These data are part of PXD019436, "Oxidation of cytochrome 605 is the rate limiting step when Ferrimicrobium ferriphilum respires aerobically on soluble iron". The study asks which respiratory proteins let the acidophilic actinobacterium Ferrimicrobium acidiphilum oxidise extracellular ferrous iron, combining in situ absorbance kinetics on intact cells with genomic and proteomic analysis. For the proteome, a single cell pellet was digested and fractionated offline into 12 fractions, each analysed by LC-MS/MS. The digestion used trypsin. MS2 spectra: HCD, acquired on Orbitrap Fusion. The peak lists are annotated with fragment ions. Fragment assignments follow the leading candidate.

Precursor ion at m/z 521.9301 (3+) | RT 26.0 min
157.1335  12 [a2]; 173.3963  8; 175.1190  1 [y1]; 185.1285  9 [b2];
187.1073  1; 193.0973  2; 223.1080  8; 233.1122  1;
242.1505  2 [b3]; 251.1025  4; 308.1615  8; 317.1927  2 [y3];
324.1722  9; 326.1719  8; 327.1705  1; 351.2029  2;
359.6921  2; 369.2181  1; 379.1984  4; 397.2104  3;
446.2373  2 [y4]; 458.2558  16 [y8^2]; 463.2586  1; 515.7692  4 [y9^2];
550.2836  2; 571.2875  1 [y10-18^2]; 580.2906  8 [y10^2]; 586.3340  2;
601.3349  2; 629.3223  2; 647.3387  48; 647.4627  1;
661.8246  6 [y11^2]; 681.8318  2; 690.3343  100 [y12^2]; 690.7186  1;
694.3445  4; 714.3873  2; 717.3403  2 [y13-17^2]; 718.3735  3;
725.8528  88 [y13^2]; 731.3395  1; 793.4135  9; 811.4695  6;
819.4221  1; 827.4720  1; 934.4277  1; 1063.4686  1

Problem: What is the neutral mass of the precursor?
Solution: 1562.768 Da, the result of (m/z minus 1.00728) times 3.

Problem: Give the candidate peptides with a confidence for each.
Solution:
#1 IAGYEDLRAEQ(+0.98)AAR [near certain, 98%]

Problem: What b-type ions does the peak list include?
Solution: b2 and b3.

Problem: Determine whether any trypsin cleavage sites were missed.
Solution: It contains 1, located after R8.

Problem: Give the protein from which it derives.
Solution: Carbon monoxide dehydrogenase large chain (cutL2, A0A0D8FV27), residues 444 to 457.

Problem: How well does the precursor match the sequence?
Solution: A theoretical m/z of 521.9302 puts the error at -0.3 ppm.